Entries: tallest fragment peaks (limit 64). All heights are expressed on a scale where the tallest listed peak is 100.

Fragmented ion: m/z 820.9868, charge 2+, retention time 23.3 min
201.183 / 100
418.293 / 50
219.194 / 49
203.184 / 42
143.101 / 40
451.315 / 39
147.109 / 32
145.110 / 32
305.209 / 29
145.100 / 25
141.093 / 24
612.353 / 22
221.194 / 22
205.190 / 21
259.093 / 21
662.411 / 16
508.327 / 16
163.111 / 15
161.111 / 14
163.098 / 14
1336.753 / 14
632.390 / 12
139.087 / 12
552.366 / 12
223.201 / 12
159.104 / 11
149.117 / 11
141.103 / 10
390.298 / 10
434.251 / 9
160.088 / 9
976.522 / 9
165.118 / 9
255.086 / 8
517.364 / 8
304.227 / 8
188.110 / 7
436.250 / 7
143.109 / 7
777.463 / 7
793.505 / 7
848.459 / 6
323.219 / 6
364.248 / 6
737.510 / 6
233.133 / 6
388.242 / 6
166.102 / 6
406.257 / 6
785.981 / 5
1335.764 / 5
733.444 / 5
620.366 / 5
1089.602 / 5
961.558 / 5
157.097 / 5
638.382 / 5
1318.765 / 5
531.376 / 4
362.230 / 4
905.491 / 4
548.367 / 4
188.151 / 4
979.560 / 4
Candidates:
  (itraq8)-LVDTDGAITK(itraq8) - 99%
PTMs: an iTRAQ 8-plex tag on the N-terminus and an iTRAQ 8-plex tag on K10 | Calculated mass: 1639.9606 Da | Matched intensity: 23% | Cleavages seen: 9 of 9 | Species: Microcystis aeruginosa | Peptide ends: one end was not made by the enzyme | Residues the ladder does not order: none
Explained peaks: 305.21 [intact tag], 390.30 [a1], 418.29 [b1], 451.32 [y1], 517.36 [b2], 552.37 [y2], 612.35 [y9(2+)], 632.39 [b3], 733.44 [b4], 793.51 [y5], 848.46 [b5], 905.49 [b6], 976.52 [b7], 1089.60 [b8]

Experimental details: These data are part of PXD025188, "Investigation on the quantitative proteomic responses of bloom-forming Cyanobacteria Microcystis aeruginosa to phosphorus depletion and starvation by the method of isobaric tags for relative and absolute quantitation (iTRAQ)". This sample is of Microcystis aeruginosa origin. The sample: strain: FACHB-905; material: cells; medium: BG-11 with varied phosphorus; time: 7 days; mixed conditions: phosphorus 5.4 mg/L (2 replicates), 0.054 mg/L (3 replicates), 0 mg/L (3 replicates); fraction: SCX fraction 6. The peptides result from digestion with trypsin. Peptides were fragmented with HCD and the spectra were recorded on Q Exactive HF.